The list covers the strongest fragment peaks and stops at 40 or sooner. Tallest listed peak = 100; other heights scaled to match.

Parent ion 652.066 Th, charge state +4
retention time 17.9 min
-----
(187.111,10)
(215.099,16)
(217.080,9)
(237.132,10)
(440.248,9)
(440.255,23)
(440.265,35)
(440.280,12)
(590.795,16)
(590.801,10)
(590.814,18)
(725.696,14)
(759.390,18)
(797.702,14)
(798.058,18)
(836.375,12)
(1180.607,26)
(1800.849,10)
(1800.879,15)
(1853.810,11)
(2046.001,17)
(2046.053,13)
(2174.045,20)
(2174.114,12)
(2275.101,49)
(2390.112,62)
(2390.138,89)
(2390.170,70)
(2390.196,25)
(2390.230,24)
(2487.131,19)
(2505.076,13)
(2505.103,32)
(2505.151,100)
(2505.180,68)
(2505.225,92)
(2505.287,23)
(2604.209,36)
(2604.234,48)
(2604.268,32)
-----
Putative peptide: VDDTQFVRFDSDAASPREEPRAP
Certainty: probable, 90%
Modifications: none | Chemical formula: C111H169N33O40 | Matched intensity: 12% | Bonds covered: 6 of 22 | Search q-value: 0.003 | Protein: HLA class I histocompatibility antigen, B alpha chain (HLA-B, P01889) | Location: 52-74 | Neutral mass: 2604.235 Da
Fragment annotation: 187.11 is y2; 215.10 is b2; 440.27 is y4; 590.80 is y11^2+; 725.70 is y19^3+; 797.70 is y21^3+; 1180.61 is y11; 1800.85 is y16

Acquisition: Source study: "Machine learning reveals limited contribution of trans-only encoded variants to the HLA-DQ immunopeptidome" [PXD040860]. The sample was prepared from Homo sapiens. The sample: run type: fraction series; strain: IHW09023; material: HLA-homozygous B lymphoblastoid cells; medium: RPMI with 15% fetal bovine serum and sodium pyruvate; extract: HLA-DQ-bound peptides (SPVL3 antibody affinity eluate); fraction: RP-HPLC fraction 20. Enzyme: none (no digestion step). The data come from TripleTOF 5600.